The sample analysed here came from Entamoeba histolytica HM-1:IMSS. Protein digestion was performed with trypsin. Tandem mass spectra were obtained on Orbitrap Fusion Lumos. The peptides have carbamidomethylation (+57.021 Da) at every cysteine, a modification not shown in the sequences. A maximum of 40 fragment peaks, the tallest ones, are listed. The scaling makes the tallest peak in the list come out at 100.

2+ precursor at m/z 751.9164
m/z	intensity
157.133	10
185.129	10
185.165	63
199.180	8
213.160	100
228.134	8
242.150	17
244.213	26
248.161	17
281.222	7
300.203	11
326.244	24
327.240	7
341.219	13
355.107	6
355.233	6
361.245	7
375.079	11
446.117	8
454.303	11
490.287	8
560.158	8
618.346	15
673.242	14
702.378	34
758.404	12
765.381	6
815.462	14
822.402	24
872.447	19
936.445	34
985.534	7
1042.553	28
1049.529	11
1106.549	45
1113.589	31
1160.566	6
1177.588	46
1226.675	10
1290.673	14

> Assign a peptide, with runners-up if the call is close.
VLIAGLNGM[Oxidation]GAEITK
Certainty: very strong

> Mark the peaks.
157.133 = internal IA-CO | 185.129 = internal IA | 185.165 = a(2) | 213.160 = b(2) | 228.134 = internal LN | 242.150 = internal IAG | 248.161 = y(2) | 326.244 = b(3) | 355.233 = internal LIAG | 361.245 = y(3) | 454.303 = b(5) | 490.287 = y(4) | 618.346 = y(6) | 702.378 = y(14)++ | 758.404 = y(8)-CH4SO | 765.381 = y(7) | 822.402 = y(8) | 872.447 = y(9)-CH4SO | 936.445 = y(9) | 985.534 = y(10)-CH4SO | 1042.553 = y(11)-CH4SO | 1049.529 = y(10) | 1106.549 = y(11) | 1113.589 = y(12)-CH4SO | 1160.566 = y(12)-NH3 | 1177.588 = y(12) | 1226.675 = y(13)-CH4SO | 1290.673 = y(13)